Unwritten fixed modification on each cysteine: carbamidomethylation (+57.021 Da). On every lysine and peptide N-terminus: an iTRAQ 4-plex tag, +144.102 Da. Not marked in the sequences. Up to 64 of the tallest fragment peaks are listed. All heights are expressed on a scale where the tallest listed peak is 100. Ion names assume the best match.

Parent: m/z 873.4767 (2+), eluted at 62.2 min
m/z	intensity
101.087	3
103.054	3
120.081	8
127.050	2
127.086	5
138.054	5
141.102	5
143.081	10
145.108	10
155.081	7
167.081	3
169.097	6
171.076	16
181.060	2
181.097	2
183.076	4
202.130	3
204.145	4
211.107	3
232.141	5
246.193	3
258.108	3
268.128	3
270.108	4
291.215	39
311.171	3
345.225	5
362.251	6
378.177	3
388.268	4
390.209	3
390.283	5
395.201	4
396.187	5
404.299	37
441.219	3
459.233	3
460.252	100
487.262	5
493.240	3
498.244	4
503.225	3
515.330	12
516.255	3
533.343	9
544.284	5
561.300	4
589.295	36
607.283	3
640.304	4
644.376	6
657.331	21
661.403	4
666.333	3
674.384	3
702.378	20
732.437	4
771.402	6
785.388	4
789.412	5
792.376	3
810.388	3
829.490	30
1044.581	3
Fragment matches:
ion	m/z
int PA-28	141.102
whole tag	145.108
int PA	169.097
a1	204.145
b1	232.141
int QE	258.108
y1	291.215
b2	345.225
y2	404.299
b3	460.252
y3-18	515.330
y3	533.343
a4	561.300
b4	589.295
y4-17	644.376
y4	661.403
a5	674.384
b5	702.378
y5	732.437
b6-18	771.402
b6	789.412
y6	829.490
y8	1044.581
Putative peptide: SLDEISQPAQELK
Conf.: near certain, 99%
Next best: none found
Chemical formula: C70[13C]6H128N18[15N]2O26
Calculated mass: 1744.9451 Da
Bond coverage: 12 of 12
From protein: Collagen alpha-3(VI) chain (COL6A3, P12111)
Neutral mass: 1744.939 Da

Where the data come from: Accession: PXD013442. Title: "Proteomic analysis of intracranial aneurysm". This sample is of Homo sapiens origin. Sample details: material: brain vessel tissue; groups in itraq mix: control and three intracranial aneurysm subgroups (pooled). Digestion of the proteins employed trypsin. The spectra come from LTQ Orbitrap, and fragmentation was by HCD.